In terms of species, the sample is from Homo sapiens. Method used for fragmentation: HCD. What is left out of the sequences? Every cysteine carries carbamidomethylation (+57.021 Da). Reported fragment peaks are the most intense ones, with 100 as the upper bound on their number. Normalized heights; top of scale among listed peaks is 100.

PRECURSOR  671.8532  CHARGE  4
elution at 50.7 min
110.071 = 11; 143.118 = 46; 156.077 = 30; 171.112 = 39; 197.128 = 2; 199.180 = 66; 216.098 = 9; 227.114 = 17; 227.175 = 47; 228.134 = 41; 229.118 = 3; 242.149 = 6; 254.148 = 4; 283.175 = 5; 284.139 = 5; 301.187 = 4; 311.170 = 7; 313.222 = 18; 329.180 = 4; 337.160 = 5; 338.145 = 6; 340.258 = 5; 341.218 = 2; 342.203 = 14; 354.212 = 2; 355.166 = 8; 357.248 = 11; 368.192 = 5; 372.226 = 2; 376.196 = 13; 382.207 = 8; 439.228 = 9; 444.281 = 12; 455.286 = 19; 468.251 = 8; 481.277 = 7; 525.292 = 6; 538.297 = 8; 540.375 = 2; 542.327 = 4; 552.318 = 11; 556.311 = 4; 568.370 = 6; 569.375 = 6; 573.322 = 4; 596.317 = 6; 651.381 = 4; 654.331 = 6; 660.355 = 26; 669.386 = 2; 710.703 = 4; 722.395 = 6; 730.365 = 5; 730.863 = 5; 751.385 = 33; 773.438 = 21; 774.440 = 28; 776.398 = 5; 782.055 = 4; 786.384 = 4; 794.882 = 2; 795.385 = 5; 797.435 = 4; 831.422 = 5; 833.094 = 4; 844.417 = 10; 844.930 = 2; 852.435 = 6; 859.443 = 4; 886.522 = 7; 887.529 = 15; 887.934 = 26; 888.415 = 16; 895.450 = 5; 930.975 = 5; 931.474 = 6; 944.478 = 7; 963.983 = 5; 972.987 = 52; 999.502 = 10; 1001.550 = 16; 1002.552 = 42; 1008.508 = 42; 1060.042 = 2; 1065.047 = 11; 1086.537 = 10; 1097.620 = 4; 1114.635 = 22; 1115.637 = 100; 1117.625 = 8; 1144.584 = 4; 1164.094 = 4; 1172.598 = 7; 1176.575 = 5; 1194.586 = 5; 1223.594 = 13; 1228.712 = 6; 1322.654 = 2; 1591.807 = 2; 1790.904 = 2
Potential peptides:
1. VAGLGGTLAGLSVEHVHSFTPWIQAH (high)
Molecular formula: C123H186N34O34
Calculated monoisotopic mass: 2683.3871 Da
Mass error: -1.3 ppm
Organism: Homo sapiens
Neutral mass: 2683.384 Da
Order not fixed by the main ion series: V1-A2, G5-T7
Interpreted peaks: {"imm H": 110.071, "a2": 143.118, "y1": 156.077, "b2": 171.112, "internal GGT": 216.098, "y2": 227.114, "b3": 228.134, "internal VE": 229.118, "internal IQ": 242.149, "internal PW": 284.139, "a4": 313.222, "internal LGGT": 329.180, "y3-H2O": 337.160, "y3-NH3": 338.145, "b4": 341.218, "y3": 355.166, "y6^2": 376.196, "y4": 468.251, "b7-H2O": 538.297, "b7": 556.311, "internal PWIQA": 596.317, "b8-H2O": 651.381, "y5": 654.331, "b8": 669.386, "b16-H2O^2": 722.395, "y12^2": 730.365, "y12^2 isotope": 730.863, "y6": 751.385, "y22^3": 782.055, "y13^2": 794.882, "y14^2": 844.417, "y7": 852.435, "y15^2": 887.934, "y16^2": 944.478, "y17-H2O^2": 963.983, "y17^2": 972.987, "y8": 999.502, "y18^2": 1008.508, "y19^2": 1065.047, "y9": 1086.537, "y22-NH3^2": 1164.094, "y22^2": 1172.598, "y10": 1223.594, "y11": 1322.654}